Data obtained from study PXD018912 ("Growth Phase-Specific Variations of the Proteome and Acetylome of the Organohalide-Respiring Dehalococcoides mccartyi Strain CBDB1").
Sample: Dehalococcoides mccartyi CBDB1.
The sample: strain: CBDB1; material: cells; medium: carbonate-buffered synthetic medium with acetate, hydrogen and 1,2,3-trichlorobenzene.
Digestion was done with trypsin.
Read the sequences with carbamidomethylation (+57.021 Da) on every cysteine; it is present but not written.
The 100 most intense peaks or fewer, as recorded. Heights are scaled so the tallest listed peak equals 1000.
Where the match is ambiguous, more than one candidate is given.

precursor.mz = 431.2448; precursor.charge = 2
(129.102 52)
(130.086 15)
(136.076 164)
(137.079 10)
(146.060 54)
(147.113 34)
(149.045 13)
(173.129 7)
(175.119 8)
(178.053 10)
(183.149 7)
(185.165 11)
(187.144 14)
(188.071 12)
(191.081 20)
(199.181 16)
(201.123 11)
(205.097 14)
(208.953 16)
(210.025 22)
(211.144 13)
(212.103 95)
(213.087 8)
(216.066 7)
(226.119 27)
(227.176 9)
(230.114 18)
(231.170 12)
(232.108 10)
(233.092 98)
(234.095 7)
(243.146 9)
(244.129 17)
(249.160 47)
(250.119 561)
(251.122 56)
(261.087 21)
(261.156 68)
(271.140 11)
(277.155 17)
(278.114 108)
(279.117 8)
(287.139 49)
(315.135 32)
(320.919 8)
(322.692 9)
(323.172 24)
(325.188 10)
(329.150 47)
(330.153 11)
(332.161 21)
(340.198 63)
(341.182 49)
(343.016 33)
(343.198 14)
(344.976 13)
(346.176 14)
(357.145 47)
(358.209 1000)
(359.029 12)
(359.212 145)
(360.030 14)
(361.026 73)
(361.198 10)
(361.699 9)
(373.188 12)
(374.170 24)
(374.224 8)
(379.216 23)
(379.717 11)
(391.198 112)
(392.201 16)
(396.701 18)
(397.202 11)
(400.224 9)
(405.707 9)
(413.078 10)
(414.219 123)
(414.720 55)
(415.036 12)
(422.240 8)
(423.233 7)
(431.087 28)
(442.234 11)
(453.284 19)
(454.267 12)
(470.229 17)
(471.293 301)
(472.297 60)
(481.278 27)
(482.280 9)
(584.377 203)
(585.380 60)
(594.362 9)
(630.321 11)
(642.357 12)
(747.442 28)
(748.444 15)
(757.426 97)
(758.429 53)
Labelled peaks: 147.113 is y1, 261.156 is y2, 358.209 is y3, 471.293 is y4, 584.377 is y5, 747.442 is y6, 374.224 is y6++, 278.114 is b2, 391.198 is b3, 129.102 is y1-H2O, 130.086 is y1-NH3, 243.146 is y2-H2O, 244.129 is y2-NH3, 340.198 is y3-H2O, 341.182 is y3-NH3, 453.284 is y4-H2O, 454.267 is y4-NH3, 261.087 is b2-NH3, 373.188 is b3-H2O, 374.170 is b3-NH3, 250.119 is a2, 422.240 is parent-H2O++, 183.149 is internal IP-CO, 199.181 is internal LI-CO, 211.144 is internal IP, 212.103 is internal PN, 227.176 is internal LI, 249.160 is internal YL-CO, 277.155 is internal YL, 325.188 is internal IPN, 136.076 is Imm-Y, 137.079 is Imm-Y isotope, 251.122 is a2 isotope, 279.117 is b2 isotope, 359.212 is y3 isotope, 392.201 is b3 isotope, 472.297 is y4 isotope, 585.380 is y5 isotope, 748.444 is y6 isotope
Best candidate: NYLIPNK 99%
Modified residues: none; Molecular formula: C40H64N10O11; Theoretical neutral mass: 860.4756 Da; Error: -0.6 ppm; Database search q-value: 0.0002; Observed mass: 860.475 Da; Residues whose order the peaks leave open: none